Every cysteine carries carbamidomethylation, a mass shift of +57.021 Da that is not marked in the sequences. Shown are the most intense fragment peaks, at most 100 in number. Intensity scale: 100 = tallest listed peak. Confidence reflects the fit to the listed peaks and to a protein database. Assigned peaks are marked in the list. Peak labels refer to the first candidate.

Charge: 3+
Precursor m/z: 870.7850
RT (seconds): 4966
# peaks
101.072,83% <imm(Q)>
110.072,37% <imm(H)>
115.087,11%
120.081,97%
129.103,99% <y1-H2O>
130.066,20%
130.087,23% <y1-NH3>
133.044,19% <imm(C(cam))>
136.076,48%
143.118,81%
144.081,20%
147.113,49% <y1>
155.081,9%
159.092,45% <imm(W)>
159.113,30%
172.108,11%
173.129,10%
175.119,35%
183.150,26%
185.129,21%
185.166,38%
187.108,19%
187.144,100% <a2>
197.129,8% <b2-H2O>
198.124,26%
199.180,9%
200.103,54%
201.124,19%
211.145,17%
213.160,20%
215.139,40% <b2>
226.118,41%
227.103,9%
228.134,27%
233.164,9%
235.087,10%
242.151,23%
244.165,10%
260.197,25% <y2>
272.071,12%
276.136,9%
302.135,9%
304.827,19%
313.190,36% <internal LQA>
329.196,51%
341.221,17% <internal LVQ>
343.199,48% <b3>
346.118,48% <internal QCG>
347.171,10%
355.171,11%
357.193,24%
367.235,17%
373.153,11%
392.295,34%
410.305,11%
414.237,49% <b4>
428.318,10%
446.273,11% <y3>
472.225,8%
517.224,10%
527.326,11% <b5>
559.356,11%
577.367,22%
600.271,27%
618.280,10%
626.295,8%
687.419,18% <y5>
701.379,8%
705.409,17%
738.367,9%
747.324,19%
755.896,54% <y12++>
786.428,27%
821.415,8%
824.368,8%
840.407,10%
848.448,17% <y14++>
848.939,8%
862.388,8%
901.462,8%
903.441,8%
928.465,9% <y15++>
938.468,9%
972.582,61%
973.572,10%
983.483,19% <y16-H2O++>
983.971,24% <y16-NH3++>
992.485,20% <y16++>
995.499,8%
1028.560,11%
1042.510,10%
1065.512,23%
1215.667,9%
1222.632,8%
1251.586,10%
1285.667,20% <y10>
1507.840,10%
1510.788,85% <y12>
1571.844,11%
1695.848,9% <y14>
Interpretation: TLQALVQCGQPQCSTHILQWLK with an M+1 precursor
Posterior probability: 90%
Formula: C114H185N33O33S2
Backbone bonds with an ion: 13 of 21
Source protein: Apolipoprotein B-100 (APOB, P04114)
Taxon: Homo sapiens
Measured neutral mass: 2609.333 Da (M+1 peak)
Order taken from the database: T1-L2, G9-Q10, P11-Q12, C13-I17, L18-Q19

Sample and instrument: The origin of the sample is Homo sapiens. Conditions of this sample: material: liver tissue; method: LC-MS/MS, Q Exactive HF. Precursors were fragmented using HCD.